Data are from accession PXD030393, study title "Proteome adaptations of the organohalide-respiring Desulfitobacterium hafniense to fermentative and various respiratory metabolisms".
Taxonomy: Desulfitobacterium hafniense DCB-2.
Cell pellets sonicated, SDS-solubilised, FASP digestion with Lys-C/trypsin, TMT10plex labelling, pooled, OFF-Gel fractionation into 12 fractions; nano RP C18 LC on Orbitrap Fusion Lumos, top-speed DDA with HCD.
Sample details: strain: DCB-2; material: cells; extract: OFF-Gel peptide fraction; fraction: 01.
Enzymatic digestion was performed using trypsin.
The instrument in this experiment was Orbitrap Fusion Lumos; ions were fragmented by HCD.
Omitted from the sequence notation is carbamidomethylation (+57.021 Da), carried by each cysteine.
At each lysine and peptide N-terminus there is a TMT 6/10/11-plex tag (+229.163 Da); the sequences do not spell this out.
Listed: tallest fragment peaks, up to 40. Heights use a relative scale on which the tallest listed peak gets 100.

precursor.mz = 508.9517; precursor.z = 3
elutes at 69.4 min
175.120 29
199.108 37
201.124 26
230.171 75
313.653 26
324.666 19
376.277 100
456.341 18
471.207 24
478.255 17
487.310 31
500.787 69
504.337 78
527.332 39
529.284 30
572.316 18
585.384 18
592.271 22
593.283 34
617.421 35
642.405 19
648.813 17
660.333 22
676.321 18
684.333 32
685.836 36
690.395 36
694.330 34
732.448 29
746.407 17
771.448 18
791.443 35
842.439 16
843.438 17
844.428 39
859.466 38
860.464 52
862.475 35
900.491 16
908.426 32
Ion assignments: y1 at 376.28, y2 at 504.34, whole tag at 230.17, b6-64 at 844.43, y3 at 617.42, b3 at 593.28, b4 at 694.33, b6 at 908.43, y2-17 at 487.31, b3-64 at 529.28, y4 at 732.45, b4-18 at 676.32, b2 at 478.26
Interpretation: TM(ox)DTVDLQK 99%
Precursor error: +4.0 ppm; Intensity explained: 42%; Cleavages seen: 7 of 8; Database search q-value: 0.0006; Protein: Efflux transporter, RND family, MFP subunit (Dhaf_4521, B8FWM4); Position in protein: 95-103; Organism: Desulfitobacterium hafniense; Neutral mass: 1523.833 Da; Peptide ends: one end was not made by the enzyme; Order taken from the database: T1-M2